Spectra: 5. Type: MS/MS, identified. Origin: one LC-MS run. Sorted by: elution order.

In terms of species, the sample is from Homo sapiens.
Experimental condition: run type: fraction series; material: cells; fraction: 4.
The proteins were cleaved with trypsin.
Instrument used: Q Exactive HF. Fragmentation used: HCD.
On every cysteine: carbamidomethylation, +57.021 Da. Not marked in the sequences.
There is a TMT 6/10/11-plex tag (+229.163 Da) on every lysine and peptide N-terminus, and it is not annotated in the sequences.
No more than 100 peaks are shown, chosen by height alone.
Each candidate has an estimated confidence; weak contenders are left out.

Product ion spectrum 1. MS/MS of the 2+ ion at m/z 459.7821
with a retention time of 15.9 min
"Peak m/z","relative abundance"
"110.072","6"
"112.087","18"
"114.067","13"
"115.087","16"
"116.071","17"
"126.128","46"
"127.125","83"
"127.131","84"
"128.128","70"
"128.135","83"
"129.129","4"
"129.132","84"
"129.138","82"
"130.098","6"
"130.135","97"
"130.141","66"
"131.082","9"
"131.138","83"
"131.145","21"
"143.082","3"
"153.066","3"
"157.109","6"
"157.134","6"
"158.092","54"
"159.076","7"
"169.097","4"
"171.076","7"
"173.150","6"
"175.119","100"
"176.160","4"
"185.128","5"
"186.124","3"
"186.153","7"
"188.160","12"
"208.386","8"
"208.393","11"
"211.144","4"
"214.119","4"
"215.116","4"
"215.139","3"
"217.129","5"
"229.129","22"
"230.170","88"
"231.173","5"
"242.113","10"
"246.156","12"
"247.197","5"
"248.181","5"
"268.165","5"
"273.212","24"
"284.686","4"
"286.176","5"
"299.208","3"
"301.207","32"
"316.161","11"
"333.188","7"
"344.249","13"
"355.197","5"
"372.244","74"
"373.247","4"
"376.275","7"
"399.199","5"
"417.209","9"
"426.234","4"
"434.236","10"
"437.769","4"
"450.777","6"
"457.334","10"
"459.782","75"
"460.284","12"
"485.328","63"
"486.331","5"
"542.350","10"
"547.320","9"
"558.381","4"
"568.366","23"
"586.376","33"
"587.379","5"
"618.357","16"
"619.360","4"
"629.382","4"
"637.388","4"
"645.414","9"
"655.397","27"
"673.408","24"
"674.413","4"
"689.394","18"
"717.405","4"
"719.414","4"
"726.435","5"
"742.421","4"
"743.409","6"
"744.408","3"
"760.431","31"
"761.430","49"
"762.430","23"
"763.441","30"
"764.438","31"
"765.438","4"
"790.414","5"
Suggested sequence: AALTSAR
Estimated confidence: confident, 99%
Elemental formula: C36[13C]4H72N11[15N]O12
Cleavages seen: 6 of 6
Protein match: 26S proteasome non-ATPase regulatory subunit 11 (PSMD11, O00231)
Matched peaks: 112.087 -> R-NH3 immonium, 126.128 -> tag reporter, 127.125 -> tag reporter, 127.131 -> tag reporter, 128.128 -> tag reporter, 128.135 -> tag reporter, 129.129 -> tag reporter, 129.132 -> tag reporter, 129.138 -> tag reporter, 130.135 -> tag reporter, 130.141 -> tag reporter, 131.082 -> SA-CO internal, 131.138 -> tag reporter, 131.145 -> tag reporter, 157.109 -> y_1-H2O, 157.134 -> AL-CO internal, 158.092 -> y_1-NH3, 159.076 -> SA internal, 175.119 -> y_1, 185.128 -> AL internal, 215.139 -> LT internal, 229.129 -> y_2-NH3, 230.170 -> tag ion, 231.173 -> tag ion iso1, 246.156 -> y_2, 268.165 -> ALT-H2O internal, 273.212 -> a_1, 286.176 -> ALT internal, 301.207 -> b_1, 316.161 -> y_3-NH3, 333.188 -> y_3, 344.249 -> a_2, 372.244 -> b_2, 373.247 -> b_2 iso1, 417.209 -> y_4-NH3, 434.236 -> y_4, 450.777 -> prec-H2O++, 457.334 -> a_3, 459.782 -> prec++, 460.284 -> prec++ iso1, 485.328 -> b_3, 486.331 -> b_3 iso1, 547.320 -> y_5, 558.381 -> a_4, 568.366 -> b_4-H2O, 586.376 -> b_4, 587.379 -> b_4 iso1, 618.357 -> y_6, 619.360 -> y_6 iso1, 645.414 -> a_5, 655.397 -> b_5-H2O, 673.408 -> b_5, 674.413 -> b_5 iso1, 726.435 -> b_6-H2O

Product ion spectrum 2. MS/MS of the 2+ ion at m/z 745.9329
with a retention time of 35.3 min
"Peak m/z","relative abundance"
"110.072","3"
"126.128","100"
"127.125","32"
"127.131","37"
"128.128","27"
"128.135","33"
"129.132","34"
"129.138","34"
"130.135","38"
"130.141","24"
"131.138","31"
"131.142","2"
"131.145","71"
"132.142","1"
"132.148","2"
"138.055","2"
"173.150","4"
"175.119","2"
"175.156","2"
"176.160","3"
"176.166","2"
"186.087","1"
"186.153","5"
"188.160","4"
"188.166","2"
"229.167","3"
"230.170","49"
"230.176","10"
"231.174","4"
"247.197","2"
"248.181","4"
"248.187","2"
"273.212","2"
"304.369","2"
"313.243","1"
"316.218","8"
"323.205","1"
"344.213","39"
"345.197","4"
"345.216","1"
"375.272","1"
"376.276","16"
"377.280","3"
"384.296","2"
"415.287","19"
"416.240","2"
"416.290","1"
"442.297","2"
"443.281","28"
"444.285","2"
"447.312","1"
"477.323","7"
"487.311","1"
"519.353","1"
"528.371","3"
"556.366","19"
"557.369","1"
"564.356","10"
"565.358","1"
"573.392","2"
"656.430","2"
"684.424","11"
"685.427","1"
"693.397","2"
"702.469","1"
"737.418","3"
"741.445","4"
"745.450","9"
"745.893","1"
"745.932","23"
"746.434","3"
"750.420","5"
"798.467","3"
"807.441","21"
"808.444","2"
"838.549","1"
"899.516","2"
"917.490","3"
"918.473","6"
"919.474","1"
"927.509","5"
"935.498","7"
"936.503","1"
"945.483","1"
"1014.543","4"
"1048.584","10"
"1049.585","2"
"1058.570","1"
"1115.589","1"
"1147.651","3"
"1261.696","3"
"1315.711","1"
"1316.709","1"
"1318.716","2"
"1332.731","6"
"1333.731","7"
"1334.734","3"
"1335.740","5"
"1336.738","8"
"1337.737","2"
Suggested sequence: NVLQGGESTK
Estimated confidence: confident, 99%
Elemental formula: C58[13C]8H113N15[15N]2O21
Cleavages seen: 9 of 9
Protein match: A-kinase anchor protein 13 (AKAP13, Q12802)
Matched peaks: 126.128 -> tag reporter, 127.125 -> tag reporter, 127.131 -> tag reporter, 128.128 -> tag reporter, 128.135 -> tag reporter, 129.132 -> tag reporter, 129.138 -> tag reporter, 130.135 -> tag reporter, 130.141 -> tag reporter, 131.138 -> tag reporter, 131.142 -> tag reporter, 131.145 -> tag reporter, 132.142 -> tag reporter iso1, 132.148 -> tag reporter iso1, 186.087 -> QG internal, 230.170 -> tag ion, 231.174 -> tag ion iso1, 316.218 -> a_1, 344.213 -> b_1, 345.216 -> b_1 iso1, 376.276 -> y_1, 377.280 -> y_1 iso1, 415.287 -> a_2, 416.290 -> a_2 iso1, 443.281 -> b_2, 444.285 -> b_2 iso1, 477.323 -> y_2, 528.371 -> a_3, 556.366 -> b_3, 557.369 -> b_3 iso1, 564.356 -> y_3, 565.358 -> y_3 iso1, 656.430 -> a_4, 684.424 -> b_4, 685.427 -> b_4 iso1, 693.397 -> y_4, 737.418 -> prec-NH3++, 741.445 -> b_5, 745.932 -> prec++, 746.434 -> prec++ iso1, 750.420 -> y_5, 798.467 -> b_6, 807.441 -> y_6, 808.444 -> y_6 iso1, 899.516 -> a_7, 917.490 -> y_7-H2O, 918.473 -> y_7-NH3, 919.474 -> y_7-NH3 iso1, 927.509 -> b_7, 935.498 -> y_7, 936.503 -> y_7 iso1, 1014.543 -> b_8, 1048.584 -> y_8, 1049.585 -> y_8 iso1, 1115.589 -> b_9, 1147.651 -> y_9

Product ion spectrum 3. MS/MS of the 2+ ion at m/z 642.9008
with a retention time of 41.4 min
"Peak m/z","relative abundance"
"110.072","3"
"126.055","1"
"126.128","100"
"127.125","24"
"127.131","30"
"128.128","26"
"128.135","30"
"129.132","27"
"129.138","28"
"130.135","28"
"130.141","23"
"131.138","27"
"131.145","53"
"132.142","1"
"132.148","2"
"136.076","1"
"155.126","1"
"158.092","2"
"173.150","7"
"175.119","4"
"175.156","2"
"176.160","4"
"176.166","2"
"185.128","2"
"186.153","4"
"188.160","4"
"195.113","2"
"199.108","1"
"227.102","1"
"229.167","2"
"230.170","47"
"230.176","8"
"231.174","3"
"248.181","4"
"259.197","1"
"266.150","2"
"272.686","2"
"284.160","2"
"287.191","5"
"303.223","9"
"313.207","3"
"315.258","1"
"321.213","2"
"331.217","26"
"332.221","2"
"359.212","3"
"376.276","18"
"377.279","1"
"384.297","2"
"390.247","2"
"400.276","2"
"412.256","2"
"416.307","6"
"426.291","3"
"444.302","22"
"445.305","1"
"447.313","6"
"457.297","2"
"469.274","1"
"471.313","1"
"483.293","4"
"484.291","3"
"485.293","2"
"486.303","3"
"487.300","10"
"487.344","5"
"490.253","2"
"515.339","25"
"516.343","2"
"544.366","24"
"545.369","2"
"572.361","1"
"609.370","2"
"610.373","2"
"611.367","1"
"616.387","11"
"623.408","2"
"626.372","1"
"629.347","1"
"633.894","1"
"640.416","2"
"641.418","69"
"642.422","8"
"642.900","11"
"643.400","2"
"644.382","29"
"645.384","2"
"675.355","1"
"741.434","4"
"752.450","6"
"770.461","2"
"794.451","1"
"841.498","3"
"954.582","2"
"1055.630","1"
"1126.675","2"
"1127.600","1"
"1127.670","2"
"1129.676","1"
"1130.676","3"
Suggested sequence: TLAEPPAK
Estimated confidence: confident, 99%
Elemental formula: C53[13C]8H103N11[15N]2O16
Cleavages seen: 7 of 7
Protein match: Nucleolar protein 6 (NOL6, Q9H6R4)
Matched peaks: 126.128 -> tag reporter, 127.125 -> tag reporter, 127.131 -> tag reporter, 128.128 -> tag reporter, 128.135 -> tag reporter, 129.132 -> tag reporter, 129.138 -> tag reporter, 130.135 -> tag reporter, 130.141 -> tag reporter, 131.138 -> tag reporter, 131.145 -> tag reporter, 132.142 -> tag reporter iso1, 132.148 -> tag reporter iso1, 185.128 -> LA internal, 195.113 -> PP internal, 199.108 -> EP-CO internal, 227.102 -> EP internal, 230.170 -> tag ion, 231.174 -> tag ion iso1, 266.150 -> PPA internal, 303.223 -> a_1, 321.213 -> y_4++, 331.217 -> b_1, 332.221 -> b_1 iso1, 376.276 -> y_1, 377.279 -> y_1 iso1, 416.307 -> a_2, 426.291 -> b_2-H2O, 444.302 -> b_2, 445.305 -> b_2 iso1, 447.313 -> y_2, 487.344 -> a_3, 515.339 -> b_3, 516.343 -> b_3 iso1, 544.366 -> y_3, 545.369 -> y_3 iso1, 623.408 -> y_4-H2O, 626.372 -> b_4-H2O, 633.894 -> prec-H2O++, 642.900 -> prec++, 643.400 -> prec++ iso1, 741.434 -> b_5, 752.450 -> y_5-H2O, 770.461 -> y_5, 841.498 -> y_6, 954.582 -> y_7

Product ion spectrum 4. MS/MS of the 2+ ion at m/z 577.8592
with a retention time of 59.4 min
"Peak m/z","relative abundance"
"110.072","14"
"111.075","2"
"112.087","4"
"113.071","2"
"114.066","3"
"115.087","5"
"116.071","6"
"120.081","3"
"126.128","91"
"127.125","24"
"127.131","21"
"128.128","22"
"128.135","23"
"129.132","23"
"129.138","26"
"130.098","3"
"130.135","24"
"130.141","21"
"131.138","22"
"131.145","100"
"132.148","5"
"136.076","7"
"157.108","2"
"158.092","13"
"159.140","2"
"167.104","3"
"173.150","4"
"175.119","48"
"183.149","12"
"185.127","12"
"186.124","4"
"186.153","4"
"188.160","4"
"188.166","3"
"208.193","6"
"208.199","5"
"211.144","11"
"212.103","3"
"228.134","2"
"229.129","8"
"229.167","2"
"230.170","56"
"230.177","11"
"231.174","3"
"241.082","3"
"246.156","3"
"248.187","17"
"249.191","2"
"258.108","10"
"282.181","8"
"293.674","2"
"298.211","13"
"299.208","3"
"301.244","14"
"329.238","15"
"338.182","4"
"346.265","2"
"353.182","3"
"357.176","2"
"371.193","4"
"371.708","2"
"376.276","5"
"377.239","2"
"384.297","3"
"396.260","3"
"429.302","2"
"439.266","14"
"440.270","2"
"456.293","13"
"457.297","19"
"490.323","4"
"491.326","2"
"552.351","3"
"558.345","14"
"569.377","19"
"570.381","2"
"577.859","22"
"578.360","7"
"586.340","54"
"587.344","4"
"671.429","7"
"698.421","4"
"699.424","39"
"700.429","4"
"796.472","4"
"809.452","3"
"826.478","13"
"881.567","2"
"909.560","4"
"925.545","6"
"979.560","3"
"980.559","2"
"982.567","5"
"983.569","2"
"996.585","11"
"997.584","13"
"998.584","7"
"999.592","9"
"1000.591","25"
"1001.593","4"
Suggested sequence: VQELPLAR
Estimated confidence: confident, 99%
Elemental formula: C49[13C]4H92N13[15N]O14
Cleavages seen: 7 of 7
Protein match: Nuclear transcription factor Y subunit gamma (NFYC, Q13952)
Matched peaks: 112.087 -> R-NH3 immonium, 126.128 -> tag reporter, 127.125 -> tag reporter, 127.131 -> tag reporter, 128.128 -> tag reporter, 128.135 -> tag reporter, 129.132 -> tag reporter, 129.138 -> tag reporter, 130.135 -> tag reporter, 130.141 -> tag reporter, 131.138 -> tag reporter, 131.145 -> tag reporter, 132.148 -> tag reporter iso1, 157.108 -> y_1-H2O, 158.092 -> y_1-NH3, 175.119 -> y_1, 183.149 -> LP-CO internal, 185.127 -> LA internal, 211.144 -> LP internal, 229.129 -> y_2-NH3, 230.170 -> tag ion, 231.174 -> tag ion iso1, 246.156 -> y_2, 258.108 -> QE internal, 282.181 -> PLA internal, 301.244 -> a_1, 329.238 -> b_1, 353.182 -> QEL-H2O internal, 371.193 -> QEL internal, 429.302 -> a_2, 439.266 -> y_4-NH3, 440.270 -> y_4-NH3 iso1, 456.293 -> y_4, 457.297 -> b_2, 552.351 -> y_5-NH3, 558.345 -> a_3, 569.377 -> y_5, 570.381 -> y_5 iso1, 577.859 -> prec++, 578.360 -> prec++ iso1, 586.340 -> b_3, 587.344 -> b_3 iso1, 671.429 -> a_4, 698.421 -> y_6, 699.424 -> b_4, 700.429 -> b_4 iso1, 796.472 -> b_5, 809.452 -> y_7-NH3, 826.478 -> y_7, 881.567 -> a_6, 909.560 -> b_6

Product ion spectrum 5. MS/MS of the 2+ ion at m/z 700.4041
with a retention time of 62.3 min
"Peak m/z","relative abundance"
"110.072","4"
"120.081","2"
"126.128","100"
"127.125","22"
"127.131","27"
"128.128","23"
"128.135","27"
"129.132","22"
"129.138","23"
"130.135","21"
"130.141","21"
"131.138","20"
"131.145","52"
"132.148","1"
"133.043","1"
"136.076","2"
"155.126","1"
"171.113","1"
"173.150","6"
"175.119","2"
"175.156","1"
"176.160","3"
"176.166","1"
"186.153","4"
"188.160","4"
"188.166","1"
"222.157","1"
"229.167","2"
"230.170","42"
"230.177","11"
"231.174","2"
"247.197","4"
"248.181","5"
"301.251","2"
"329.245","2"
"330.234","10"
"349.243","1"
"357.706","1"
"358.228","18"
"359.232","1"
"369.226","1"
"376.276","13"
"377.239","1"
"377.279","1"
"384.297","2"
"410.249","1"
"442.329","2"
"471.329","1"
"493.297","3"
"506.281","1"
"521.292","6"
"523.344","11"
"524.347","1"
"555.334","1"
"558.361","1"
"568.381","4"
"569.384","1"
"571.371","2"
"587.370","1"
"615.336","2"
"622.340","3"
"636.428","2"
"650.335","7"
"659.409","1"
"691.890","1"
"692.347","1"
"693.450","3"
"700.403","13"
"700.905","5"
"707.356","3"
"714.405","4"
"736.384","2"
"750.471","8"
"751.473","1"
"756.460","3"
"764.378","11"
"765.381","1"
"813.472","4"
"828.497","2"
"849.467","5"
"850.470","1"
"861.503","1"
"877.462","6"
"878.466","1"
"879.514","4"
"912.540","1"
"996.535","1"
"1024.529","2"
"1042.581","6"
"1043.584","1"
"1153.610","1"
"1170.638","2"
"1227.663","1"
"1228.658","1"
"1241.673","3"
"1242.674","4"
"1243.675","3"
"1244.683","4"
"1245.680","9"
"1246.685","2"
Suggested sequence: QYEGGIFK
Estimated confidence: confident, 99%
Elemental formula: C60[13C]8H104N12[15N]2O17
Cleavages seen: 7 of 7
Protein match: Uridine 5'-monophosphate synthase (UMPS, P11172)
Matched peaks: 120.081 -> F immonium, 126.128 -> tag reporter, 127.125 -> tag reporter, 127.131 -> tag reporter, 128.128 -> tag reporter, 128.135 -> tag reporter, 129.132 -> tag reporter, 129.138 -> tag reporter, 130.135 -> tag reporter, 130.141 -> tag reporter, 131.138 -> tag reporter, 131.145 -> tag reporter, 132.148 -> tag reporter iso1, 136.076 -> Y immonium, 171.113 -> GI internal, 230.170 -> tag ion, 231.174 -> tag ion iso1, 330.234 -> a_1, 358.228 -> b_1, 359.232 -> b_1 iso1, 376.276 -> y_1, 377.279 -> y_1 iso1, 493.297 -> a_2, 521.292 -> b_2, 523.344 -> y_2, 524.347 -> y_2 iso1, 622.340 -> a_3, 636.428 -> y_3, 650.335 -> b_3, 691.890 -> prec-NH3++, 693.450 -> y_4, 700.403 -> prec++, 700.905 -> prec++ iso1, 707.356 -> b_4, 736.384 -> a_5, 750.471 -> y_5, 751.473 -> y_5 iso1, 764.378 -> b_5, 765.381 -> b_5 iso1, 849.467 -> a_6, 850.470 -> a_6 iso1, 861.503 -> y_6-H2O, 877.462 -> b_6, 878.466 -> b_6 iso1, 879.514 -> y_6, 996.535 -> a_7, 1024.529 -> b_7, 1042.581 -> y_7, 1043.584 -> y_7 iso1